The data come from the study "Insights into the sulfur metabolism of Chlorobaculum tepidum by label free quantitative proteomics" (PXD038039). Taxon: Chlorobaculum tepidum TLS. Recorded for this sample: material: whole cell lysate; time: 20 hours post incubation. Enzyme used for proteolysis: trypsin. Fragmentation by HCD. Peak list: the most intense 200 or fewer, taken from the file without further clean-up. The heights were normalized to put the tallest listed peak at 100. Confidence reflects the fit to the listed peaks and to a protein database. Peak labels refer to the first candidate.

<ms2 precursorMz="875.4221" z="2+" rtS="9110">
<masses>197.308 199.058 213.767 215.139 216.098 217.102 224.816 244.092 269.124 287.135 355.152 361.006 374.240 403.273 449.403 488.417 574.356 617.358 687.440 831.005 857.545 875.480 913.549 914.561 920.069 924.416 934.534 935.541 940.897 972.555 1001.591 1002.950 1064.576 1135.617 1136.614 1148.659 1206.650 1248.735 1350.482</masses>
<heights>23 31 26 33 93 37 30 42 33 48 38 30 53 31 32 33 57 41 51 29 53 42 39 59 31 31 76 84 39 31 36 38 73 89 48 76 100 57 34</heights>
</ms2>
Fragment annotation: 374.240 is y3 +NLK, 574.356 is y5 +TV, 687.440 is y6 +L, 857.545 is y8 +AV
Best match: MSEEDWDAVLTVNLK (high, 90%)
Modified residues: none | Precursor mass error: +0.3 ppm | Explained intensity: 12% | Cleavages seen: 4 of 14 | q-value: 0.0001 | Protein match: 3-oxoacyl-[acyl-carrier-protein] reductase (fabG, Q8KAP0) | Location: 100-114 | Protein's organism: Chlorobaculum tepidum | Measured neutral mass: 1748.830 Da | Residues whose order the peaks leave open: M1-D7, A8-V9, T11-V12, N13-K15